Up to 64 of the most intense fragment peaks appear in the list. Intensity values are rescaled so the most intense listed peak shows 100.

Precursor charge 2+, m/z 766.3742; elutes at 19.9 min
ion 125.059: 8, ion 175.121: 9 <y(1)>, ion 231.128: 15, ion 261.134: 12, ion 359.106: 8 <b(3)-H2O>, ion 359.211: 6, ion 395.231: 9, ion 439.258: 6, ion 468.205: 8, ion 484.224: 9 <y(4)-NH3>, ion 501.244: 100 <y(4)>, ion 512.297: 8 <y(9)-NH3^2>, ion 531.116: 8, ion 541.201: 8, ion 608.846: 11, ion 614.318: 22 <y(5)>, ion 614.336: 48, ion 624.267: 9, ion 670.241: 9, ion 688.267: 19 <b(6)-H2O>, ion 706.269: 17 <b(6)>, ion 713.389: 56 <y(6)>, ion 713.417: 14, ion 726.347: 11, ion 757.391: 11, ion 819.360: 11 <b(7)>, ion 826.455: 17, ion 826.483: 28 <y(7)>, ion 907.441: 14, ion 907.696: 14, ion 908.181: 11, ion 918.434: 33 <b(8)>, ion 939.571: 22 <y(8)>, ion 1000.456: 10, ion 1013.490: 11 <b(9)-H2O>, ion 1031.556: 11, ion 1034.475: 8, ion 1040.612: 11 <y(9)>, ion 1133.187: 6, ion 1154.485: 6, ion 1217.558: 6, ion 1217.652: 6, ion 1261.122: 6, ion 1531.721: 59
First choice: ESC(cam)DTLIVIPNDR
Est. probability: 99%
Molecular formula: C63H106N18O24S
Precursor error: -0.6 ppm
Order taken from the database: E1-D4, P10-D12

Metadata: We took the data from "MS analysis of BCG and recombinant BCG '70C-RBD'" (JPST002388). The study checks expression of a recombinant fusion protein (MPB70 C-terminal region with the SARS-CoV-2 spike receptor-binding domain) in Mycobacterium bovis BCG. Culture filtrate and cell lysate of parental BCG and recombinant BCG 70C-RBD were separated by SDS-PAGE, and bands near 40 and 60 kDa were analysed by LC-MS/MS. Sample conditions: organism: Mycobacterium bovis BCG; medium: Sauton medium; extract: SDS-PAGE gel band, in-gel trypsin digest. Digestion enzyme: trypsin. These spectra were measured on TripleTOF 5600.